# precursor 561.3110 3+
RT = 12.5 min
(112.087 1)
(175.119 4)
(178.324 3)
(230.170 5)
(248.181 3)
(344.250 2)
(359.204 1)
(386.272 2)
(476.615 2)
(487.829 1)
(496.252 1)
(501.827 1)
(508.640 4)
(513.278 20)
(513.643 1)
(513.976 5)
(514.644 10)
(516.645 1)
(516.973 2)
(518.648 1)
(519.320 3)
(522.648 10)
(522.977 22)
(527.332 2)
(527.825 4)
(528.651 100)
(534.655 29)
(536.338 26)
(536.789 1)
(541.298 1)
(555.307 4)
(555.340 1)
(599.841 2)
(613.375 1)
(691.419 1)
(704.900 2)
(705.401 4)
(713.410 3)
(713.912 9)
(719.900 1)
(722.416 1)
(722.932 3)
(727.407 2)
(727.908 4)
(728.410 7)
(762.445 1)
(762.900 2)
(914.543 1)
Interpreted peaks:
ion	m/z
imm. R-NH3	112.087
y1	175.119
tag ion	230.170
y3	359.204
b1	386.272
y5-NH3	496.252
b5(2+)	501.827
y5	513.278
precursor-H3PO4(3+)	528.651
b6-H3PO4(2+)	536.338
precursor-H2O(3+)	555.307
y10-H3PO4(2+)	599.841
b8-H3PO4(2+)	613.375
Suggested sequence: [+229.1629]-RGTTK[+229.1629]S[+79.9663]PGPSR
Certainty: 98%
Modifications: a TMT 6/10/11-plex tag on the N-terminus, a TMT 6/10/11-plex tag on K5 and phosphorylation on S6
Calculated mass: 1680.9078 Da
Matched intensity: 53%
Bonds covered: 5 of 10
Protein match: Serine/threonine-protein kinase DCLK1 (Dclk1, Q9JLM8)
Residues: 293-303
Protein's organism: Mus musculus
Residues the ladder does not order: G2-K5, P7-G8, P9-S10

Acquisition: The sample comes from Mus musculus. Experimental condition: strain: C57BL/6J; material: quadriceps muscle; extract: TiO2 phosphopeptide enrichment (acetyl-lysine flow-through); sex: male; mixed groups: young, aged, aged + Corylin, pooled reference. Proteolytic enzyme: trypsin. Instrument for these spectra: Orbitrap Fusion Lumos.